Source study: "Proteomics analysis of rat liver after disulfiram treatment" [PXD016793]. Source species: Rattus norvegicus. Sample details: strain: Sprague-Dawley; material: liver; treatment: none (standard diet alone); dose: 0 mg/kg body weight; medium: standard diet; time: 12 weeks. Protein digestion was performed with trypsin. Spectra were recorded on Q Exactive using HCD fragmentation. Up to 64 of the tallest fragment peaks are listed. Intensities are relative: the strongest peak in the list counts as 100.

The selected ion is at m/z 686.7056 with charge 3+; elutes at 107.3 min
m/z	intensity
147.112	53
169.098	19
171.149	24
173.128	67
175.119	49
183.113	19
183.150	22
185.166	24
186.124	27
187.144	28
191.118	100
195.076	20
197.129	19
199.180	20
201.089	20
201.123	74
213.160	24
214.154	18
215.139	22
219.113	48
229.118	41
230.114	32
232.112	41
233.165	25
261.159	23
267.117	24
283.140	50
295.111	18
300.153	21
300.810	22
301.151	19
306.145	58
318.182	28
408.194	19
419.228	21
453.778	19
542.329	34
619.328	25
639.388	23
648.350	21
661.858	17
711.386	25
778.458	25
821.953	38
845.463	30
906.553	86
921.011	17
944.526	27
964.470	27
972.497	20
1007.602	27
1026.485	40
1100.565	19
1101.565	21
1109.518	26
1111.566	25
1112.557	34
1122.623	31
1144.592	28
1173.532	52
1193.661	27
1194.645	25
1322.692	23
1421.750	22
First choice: AFTGFIVEADTPGIH[Carbamidomethyl]IGKK (prob. 40%); AFTGFIVEADTPGIHIGK[Carbamidomethyl]K (prob. 30%)
Annotation, assuming the first: {"y1": 147.112, "a2": 191.118, "b2": 219.113, "internal-VEA": 300.153, "internal-FTG": 306.145, "internal-GFI": 318.182, "internal-TGFI": 419.228, "y8^2": 453.778, "b6-H2O": 619.328, "y5": 639.388, "y12^2": 661.858, "y13^2": 711.386, "y8": 906.553, "y9": 1007.602, "y10": 1122.623, "y11": 1193.661, "y12": 1322.692, "y13": 1421.750}